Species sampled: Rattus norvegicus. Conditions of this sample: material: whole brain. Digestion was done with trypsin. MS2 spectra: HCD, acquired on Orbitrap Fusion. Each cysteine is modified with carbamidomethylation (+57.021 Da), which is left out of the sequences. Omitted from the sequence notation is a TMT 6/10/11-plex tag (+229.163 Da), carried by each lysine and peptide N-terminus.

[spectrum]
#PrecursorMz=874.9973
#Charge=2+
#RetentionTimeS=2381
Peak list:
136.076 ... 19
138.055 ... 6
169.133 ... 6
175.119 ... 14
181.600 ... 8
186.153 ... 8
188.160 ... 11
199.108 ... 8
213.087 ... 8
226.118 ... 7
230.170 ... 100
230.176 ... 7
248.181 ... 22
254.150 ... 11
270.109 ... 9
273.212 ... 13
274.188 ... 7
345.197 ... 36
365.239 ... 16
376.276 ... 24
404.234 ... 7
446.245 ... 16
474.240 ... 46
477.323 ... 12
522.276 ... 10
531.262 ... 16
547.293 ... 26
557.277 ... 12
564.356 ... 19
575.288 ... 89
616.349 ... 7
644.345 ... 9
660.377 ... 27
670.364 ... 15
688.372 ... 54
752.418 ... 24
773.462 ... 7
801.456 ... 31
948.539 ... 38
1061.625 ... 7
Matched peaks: {"tag ion": 230.17, "b3": 575.29, "b4": 688.37, "b2": 474.24, "y7": 948.54, "b1": 345.20, "b5": 801.46, "a4": 660.38, "a3": 547.29, "y1": 376.28, "y5": 752.42, "y3": 564.36, "a2": 446.25, "b4-H2O": 670.36, "b3-H2O": 557.28, "y2": 477.32, "PVG internal": 254.15, "a5": 773.46, "y8": 1061.63}
Best match: DETILPVGMSTK
Certainty: 99%
Elemental formula: C71[13C]8H135N15[15N]2O24S; Calculated monoisotopic mass: 1747.9796 Da; Precursor error: +0.3 ppm; Bond coverage: 9 of 11; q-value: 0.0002; Taxon: Rattus norvegicus